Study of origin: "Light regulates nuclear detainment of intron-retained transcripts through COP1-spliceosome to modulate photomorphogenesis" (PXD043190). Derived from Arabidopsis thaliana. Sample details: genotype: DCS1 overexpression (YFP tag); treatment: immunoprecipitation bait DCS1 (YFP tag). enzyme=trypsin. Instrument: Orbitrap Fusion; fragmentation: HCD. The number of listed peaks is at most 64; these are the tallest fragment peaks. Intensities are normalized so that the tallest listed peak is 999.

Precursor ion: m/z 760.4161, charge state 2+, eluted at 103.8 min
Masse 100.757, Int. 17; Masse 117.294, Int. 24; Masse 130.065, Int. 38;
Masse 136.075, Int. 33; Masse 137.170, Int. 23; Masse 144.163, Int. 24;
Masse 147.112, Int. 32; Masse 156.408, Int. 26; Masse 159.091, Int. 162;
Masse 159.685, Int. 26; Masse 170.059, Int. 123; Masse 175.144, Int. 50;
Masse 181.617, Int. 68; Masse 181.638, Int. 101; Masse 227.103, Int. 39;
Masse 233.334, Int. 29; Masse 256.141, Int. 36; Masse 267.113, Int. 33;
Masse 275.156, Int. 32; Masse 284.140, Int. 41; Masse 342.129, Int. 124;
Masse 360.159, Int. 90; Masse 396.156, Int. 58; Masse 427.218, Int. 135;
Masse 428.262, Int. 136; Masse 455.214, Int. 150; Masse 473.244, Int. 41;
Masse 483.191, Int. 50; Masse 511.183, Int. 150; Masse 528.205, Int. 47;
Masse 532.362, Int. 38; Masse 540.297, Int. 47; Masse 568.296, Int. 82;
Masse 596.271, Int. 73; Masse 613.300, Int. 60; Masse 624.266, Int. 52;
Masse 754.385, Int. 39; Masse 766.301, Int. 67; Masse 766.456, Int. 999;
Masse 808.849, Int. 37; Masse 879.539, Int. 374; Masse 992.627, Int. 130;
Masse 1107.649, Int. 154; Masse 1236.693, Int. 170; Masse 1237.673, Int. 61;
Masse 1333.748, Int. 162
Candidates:
* WPEDILPLQPVGR | 99%
Precursor mass error: -1.2 ppm | Matched intensity: 63% | Bond coverage: 7 of 12 | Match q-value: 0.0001 | Peptide ends: one end was not made by the enzyme | Order taken from the database: P7-Q9, P10-R13
Labelled peaks:
Imm-W: 159.091
int. PE: 227.103
a(2): 256.141
b(2): 284.140
int. PED: 342.129
y(4): 428.262
int. PEDI: 455.214
b(4): 528.205
int. PEDIL: 568.296
b(6): 754.385
y(7): 766.456
y(8): 879.539
y(9): 992.627
y(10): 1107.649
y(11): 1236.693
y(12): 1333.748